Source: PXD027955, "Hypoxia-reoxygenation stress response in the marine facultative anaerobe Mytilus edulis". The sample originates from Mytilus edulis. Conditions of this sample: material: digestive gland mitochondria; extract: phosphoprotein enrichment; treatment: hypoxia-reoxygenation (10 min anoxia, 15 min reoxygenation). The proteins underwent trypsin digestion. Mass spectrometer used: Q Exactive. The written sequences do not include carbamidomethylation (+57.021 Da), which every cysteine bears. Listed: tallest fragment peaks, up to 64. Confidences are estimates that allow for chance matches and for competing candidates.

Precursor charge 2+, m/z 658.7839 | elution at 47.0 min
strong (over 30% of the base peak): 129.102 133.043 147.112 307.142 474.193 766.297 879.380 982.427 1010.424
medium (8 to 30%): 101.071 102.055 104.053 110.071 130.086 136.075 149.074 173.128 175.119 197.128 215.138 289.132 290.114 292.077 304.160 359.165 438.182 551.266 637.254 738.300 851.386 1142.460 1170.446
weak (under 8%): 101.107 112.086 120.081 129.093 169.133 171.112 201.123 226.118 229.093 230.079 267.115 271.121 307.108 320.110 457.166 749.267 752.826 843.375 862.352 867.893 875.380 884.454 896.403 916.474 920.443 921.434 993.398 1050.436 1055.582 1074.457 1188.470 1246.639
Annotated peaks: 147.112 [y_1], 307.142 [y_2], 438.182 [y_3], 551.266 [y_4], 843.375 [y_6], 359.165 [b_3], 474.193 [b_4], 637.254 [b_5], 766.297 [b_6], 879.380 [b_7], 1010.424 [b_8], 1170.446 [b_9], 129.102 [y_1-H2O], 130.086 [y_1-NH3], 289.132 [y_2-H2O], 290.114 [y_2-NH3], 457.166 [b_4-NH3], 749.267 [b_6-NH3], 862.352 [b_7-NH3], 993.398 [b_8-NH3], 738.300 [a_6], 851.386 [a_7], 982.427 [a_8], 1142.460 [a_9], 292.077 [int MC], 101.107 [immonium K], 102.055 [immonium E], 104.053 [immonium M], 112.086 [immonium R-NH3], 133.043 [immonium C(cam)], 136.075 [immonium Y]
Rank 1: RSDDYELMCK
How sure: confident
Other candidates: none
Mods: only the fixed ones | Theoretical neutral mass: 1315.5537 Da | Precursor error: -0.3 ppm | Bonds covered: 7 of 9 | Species: Mytilus edulis | Precursor neutral mass: 1315.553 Da